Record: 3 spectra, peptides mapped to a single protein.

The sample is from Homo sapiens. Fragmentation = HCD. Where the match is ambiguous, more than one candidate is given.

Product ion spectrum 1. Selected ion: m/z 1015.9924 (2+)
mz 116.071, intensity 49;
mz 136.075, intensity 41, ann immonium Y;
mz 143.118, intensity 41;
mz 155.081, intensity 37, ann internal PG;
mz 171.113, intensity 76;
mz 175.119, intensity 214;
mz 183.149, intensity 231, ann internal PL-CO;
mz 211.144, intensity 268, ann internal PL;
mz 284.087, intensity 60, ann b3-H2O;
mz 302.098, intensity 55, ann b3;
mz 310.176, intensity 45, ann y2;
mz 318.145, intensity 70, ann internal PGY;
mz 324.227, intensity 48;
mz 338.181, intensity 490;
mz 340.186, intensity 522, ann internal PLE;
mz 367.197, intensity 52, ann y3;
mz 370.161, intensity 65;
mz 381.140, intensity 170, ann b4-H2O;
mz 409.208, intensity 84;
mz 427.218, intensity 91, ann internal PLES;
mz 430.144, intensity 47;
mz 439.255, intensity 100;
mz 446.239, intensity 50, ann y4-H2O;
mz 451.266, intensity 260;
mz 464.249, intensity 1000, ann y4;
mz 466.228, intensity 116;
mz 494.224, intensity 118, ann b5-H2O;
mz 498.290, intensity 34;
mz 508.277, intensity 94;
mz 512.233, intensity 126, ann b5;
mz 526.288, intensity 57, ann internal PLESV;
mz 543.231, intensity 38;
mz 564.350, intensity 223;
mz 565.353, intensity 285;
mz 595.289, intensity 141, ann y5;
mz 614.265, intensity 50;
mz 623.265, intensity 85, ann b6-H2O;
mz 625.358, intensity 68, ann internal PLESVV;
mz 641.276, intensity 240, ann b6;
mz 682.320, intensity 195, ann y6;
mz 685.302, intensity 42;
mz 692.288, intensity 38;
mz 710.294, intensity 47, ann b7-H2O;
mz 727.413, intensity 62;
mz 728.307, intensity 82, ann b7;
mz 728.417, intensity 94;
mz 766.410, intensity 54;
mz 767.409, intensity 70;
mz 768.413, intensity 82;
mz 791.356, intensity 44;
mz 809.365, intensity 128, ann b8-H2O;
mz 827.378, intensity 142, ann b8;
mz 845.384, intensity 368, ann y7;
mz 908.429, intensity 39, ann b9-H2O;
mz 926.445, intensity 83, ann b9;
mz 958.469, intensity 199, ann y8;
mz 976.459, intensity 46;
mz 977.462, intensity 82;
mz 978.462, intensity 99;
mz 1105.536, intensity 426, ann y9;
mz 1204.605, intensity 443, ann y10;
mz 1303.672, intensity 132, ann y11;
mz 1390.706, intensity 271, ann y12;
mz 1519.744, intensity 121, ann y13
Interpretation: EGDPLESVVFIYSMPGYK (99%)

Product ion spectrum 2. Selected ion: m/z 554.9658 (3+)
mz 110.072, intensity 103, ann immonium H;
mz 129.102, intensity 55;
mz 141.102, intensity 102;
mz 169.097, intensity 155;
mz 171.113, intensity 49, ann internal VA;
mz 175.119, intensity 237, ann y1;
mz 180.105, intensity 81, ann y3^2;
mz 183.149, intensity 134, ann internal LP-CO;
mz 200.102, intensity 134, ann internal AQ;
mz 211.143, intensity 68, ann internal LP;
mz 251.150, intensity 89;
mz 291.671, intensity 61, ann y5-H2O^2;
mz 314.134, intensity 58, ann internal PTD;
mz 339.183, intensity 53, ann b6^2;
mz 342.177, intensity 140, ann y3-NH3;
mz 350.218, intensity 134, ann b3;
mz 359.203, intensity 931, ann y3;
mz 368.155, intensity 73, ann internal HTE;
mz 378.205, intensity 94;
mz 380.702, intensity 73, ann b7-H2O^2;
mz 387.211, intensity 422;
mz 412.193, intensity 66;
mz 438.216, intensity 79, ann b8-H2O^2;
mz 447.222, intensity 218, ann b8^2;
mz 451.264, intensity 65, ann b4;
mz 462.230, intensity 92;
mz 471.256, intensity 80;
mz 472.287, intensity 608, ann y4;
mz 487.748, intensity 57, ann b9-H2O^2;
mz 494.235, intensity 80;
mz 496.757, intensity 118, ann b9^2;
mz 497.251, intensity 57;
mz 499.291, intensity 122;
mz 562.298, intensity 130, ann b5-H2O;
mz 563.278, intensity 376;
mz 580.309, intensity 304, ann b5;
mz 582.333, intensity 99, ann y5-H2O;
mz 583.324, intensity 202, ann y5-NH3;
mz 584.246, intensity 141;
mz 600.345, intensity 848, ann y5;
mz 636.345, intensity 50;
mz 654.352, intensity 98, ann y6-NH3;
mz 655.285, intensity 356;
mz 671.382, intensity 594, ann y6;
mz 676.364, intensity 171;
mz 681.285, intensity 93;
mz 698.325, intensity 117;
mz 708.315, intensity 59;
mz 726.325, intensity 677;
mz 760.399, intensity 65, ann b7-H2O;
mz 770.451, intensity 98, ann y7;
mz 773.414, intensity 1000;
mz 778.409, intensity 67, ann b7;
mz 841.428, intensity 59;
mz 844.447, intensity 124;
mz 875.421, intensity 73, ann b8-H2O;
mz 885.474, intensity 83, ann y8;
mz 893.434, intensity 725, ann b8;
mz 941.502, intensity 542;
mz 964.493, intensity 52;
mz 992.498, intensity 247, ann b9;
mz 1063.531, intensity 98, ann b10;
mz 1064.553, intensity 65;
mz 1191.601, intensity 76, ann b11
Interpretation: LVHTEPTDVAQLPSR (99%)

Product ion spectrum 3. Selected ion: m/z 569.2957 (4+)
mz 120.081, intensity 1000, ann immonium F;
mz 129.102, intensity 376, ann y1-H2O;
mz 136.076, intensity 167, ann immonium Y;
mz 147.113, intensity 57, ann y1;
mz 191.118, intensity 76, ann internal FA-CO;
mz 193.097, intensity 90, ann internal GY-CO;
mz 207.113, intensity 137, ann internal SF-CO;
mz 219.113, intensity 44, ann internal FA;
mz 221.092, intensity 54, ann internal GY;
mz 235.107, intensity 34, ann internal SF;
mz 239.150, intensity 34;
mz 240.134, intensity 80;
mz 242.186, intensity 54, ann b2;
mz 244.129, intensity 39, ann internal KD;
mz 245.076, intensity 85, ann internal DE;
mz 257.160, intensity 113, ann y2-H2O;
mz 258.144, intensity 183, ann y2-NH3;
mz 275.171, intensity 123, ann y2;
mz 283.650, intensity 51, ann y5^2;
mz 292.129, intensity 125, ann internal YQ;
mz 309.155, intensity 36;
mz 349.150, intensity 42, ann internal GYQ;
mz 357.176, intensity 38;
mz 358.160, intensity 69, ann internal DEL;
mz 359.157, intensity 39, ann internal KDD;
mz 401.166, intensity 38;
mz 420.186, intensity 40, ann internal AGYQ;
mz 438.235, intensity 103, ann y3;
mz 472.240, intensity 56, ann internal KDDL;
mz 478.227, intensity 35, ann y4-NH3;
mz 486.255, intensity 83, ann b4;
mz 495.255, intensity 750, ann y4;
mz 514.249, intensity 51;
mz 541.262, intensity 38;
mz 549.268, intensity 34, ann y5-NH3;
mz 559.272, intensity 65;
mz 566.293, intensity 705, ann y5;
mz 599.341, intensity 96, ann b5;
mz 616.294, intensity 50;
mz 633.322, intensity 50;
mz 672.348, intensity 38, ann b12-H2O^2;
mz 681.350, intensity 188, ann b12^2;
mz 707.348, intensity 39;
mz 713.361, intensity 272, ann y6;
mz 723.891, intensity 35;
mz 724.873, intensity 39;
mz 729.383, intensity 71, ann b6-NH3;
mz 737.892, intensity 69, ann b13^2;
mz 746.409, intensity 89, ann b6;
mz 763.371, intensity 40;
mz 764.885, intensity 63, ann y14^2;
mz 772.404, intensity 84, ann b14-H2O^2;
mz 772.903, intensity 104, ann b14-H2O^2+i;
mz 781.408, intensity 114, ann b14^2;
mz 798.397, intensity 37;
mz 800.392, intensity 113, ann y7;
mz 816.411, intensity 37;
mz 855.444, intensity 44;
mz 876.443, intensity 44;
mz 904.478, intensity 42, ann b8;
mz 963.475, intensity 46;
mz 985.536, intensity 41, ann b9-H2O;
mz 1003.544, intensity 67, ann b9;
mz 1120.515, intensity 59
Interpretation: IKDELFGTVKDDLSFAGYQK (99%)

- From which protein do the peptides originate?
  Twinfilin-2 (TWF2, Q6IBS0).

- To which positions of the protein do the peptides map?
  IKDELFGTVKDDLSFAGYQK (117-136), LVHTEPTDVAQLPSR (214-228), EGDPLESVVFIYSMPGYK (246-263).

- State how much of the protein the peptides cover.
  In residues: 53 of 349, or 15%.